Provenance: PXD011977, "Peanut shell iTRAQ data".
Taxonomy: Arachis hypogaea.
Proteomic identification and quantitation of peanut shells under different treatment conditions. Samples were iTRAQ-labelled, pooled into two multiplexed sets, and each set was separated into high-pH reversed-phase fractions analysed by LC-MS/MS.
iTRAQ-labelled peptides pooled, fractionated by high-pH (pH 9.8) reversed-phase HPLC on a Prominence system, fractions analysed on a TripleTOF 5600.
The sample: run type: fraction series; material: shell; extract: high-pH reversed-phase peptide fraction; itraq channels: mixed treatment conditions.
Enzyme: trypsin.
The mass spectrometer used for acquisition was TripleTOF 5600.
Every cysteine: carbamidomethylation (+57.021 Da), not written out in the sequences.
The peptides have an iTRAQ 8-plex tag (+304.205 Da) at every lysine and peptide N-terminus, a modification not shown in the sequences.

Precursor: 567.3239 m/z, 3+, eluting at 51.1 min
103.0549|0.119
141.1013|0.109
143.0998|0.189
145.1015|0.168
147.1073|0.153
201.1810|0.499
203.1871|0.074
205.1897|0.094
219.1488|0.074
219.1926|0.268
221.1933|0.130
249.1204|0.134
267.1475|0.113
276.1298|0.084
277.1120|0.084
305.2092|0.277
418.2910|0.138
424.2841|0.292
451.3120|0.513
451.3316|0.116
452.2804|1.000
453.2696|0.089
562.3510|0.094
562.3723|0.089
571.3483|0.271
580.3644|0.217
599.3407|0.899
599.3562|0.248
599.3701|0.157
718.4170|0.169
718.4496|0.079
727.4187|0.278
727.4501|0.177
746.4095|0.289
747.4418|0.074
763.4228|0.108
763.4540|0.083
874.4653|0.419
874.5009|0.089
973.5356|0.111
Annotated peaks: 451.3120 -> y1+, 580.3644 -> y2+, 727.4187 -> y3+, 452.2804 -> b1+, 599.3562 -> b2+, 746.4095 -> b3+, 874.4653 -> b4+, 973.5356 -> b5+, 562.3510 -> y2-H2O+, 424.2841 -> a1+, 571.3483 -> a2+, 718.4170 -> a3+, 276.1298 -> int FQ, 305.2092 -> intact tag
What it could be:
  FFFQVFEK (0.99)
PTMs: only the fixed ones
Molecular formula: C71[13C]14H122N16[15N]2O18
Monoisotopic mass: 1698.9595 Da
Share of listed intensity explained: 50%
Backbone bonds with an ion: 7 of 7
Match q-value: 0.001
Source protein: Bet v I/Major latex protein domain-containing protein (Ahy_A07g031745, A0A445C4W0)
Residues: 101-108
Protein's organism: Arachis hypogaea
Measured neutral mass: 1698.950 Da
Stretches of unproven order: none